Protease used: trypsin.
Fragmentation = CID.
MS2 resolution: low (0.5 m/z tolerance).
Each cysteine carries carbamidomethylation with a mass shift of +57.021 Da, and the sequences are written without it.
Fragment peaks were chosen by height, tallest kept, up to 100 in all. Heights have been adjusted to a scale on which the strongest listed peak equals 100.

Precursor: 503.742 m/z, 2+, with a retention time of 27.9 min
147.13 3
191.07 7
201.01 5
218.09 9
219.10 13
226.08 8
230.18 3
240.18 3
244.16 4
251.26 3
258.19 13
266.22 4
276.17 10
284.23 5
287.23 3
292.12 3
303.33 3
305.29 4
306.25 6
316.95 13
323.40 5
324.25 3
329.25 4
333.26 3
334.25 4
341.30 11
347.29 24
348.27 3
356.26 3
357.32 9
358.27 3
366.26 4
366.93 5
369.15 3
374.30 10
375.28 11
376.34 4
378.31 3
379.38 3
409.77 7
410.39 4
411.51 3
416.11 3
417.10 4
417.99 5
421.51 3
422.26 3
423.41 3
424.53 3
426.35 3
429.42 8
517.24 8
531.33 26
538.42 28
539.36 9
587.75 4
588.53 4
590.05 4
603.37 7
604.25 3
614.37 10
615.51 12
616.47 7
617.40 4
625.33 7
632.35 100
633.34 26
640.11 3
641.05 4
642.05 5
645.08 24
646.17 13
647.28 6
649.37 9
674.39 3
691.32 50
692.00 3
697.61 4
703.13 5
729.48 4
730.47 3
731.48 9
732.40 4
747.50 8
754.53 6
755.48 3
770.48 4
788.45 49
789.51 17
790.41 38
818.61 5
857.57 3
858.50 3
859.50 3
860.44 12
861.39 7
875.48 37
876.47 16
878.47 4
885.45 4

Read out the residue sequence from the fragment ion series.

Precursor: m/z 503.742; charge: 2+; neutral mass: 1005.469 Da.

With water plus a proton (19.018) as the starting point, the y ladder from the C-terminus reads:
y1 147.13: +128.11 = K/Q
y2 284.23: +137.10 = H
y3 341.30: +57.07 = G
y5 632.35: +291.05 = possibly C(+57.02) + M, or K/Q + Y (order not shown)
y6 731.48: +99.13 = V
y7 788.45: +56.97 = G
y8 875.48: +87.03 = S
Delta (MH+ - last y): 131.00 = M

From the N-terminus, the b series, with one proton (1.007) as its origin:
b2 219.10: +218.09 = possibly A + F, or A + M(+15.99), or M + S (order not shown)
b3 276.17: +57.07 = G
b4 375.28: +99.11 = V
b5 538.42: +163.14 = Y
b? 860.44: +322.02 = a gap of unknown composition
MH+ minus water minus the last b ion: 128.03 = K/Q

Between the cleavages of b 538.42 and y 341.30, by the precursor mass: 127.76 = K/Q

The peptide in the match is MSGVYQGHK, at 1005.470 Da by calculation. The ladders do not distinguish K from Q.

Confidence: firm, 99%
Matched peaks: 147.13 [y1]; 191.07 [a2]; 219.10 [b2]; 258.19 [b3-H2O]; 266.22 [y2-H2O]; 276.17 [b3]; 284.23 [y2]; 316.95 [y5++]; 341.30 [y3]; 375.28 [b4]; 376.34 [b4 M+1]; 429.42 [y8-H2O++]; 538.42 [b5]; 539.36 [b5 M+1]; 614.37 [y5-H2O]; 632.35 [y5]; 633.34 [y5 M+1]; 649.37 [b6-NH3]; 731.48 [y6]; 732.40 [y6 M+1]; 788.45 [y7]; 789.51 [y7 M+1]; 860.44 [b8]; 861.39 [b8 M+1]; 875.48 [y8]; 876.47 [y8 M+1]